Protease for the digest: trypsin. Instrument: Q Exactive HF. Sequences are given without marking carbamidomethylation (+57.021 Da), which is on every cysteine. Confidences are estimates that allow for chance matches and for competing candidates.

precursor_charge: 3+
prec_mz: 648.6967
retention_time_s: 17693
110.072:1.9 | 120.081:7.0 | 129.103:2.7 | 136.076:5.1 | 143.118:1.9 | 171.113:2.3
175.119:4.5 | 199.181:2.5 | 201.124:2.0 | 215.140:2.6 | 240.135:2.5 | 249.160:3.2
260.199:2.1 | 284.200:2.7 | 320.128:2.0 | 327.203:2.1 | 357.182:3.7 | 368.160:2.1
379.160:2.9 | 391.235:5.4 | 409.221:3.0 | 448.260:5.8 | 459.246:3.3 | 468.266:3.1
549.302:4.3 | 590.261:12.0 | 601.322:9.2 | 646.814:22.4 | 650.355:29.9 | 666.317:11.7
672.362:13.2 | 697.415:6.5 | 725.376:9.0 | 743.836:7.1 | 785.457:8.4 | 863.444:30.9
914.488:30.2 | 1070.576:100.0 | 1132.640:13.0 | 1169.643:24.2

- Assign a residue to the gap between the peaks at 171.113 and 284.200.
  The gap comes to 113.087. The residue that fits is leucine or isoleucine (L/I), residue mass 113.084.

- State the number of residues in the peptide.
  Residues: 19.

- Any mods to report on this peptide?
  No.

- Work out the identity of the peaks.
  110.072 immonium H
120.081 immonium F
143.118 a2
171.113 b2
175.119 y1
284.200 b3
327.203 internal LAAA
379.160 internal GSSF
459.246 y3
601.322 y5
650.355 y12-NH3++
672.362 y6
914.488 y8
1070.576 y10
1169.643 y11

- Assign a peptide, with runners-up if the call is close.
  VAIIGSSFVGVELAAAFHR [0.99]